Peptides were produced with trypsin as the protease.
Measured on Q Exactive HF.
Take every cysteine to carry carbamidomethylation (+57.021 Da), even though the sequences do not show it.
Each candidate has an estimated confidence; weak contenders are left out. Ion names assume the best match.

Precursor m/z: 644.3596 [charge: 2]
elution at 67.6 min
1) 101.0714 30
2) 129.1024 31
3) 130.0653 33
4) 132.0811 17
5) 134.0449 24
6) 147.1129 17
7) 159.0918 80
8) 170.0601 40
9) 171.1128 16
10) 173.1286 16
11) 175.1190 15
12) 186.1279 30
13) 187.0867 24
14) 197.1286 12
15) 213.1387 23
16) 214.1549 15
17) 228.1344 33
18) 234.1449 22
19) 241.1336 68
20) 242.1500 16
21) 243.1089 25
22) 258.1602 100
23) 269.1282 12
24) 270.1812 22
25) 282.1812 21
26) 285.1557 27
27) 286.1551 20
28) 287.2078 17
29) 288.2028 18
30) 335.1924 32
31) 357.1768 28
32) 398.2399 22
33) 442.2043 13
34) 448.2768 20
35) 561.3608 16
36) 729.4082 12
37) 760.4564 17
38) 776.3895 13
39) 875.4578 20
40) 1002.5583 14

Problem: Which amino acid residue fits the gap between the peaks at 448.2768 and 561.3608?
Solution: Observed 113.0840, residue mass 113.0841, matched to leucine or isoleucine (L/I).

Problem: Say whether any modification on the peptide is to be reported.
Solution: No, there is none to report.

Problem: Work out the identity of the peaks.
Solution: y1 147.1129 | y2 234.1449 | y3 335.1924 | y4 448.2768 | y5 561.3608 | y7 760.4564 | y9 1002.5583 | b2 286.1551 | y1-H2O 129.1024 | a2 258.1602 | internal NQAQ 442.2043 | imm. Q 101.0714 | imm. W 159.0918

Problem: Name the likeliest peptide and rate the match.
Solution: WVNQAQLLTSK
Confidence: very strong, 99%

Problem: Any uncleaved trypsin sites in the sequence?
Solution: It has none.

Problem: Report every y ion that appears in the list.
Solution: y1, y2, y3, y4, y5, y7 and y9.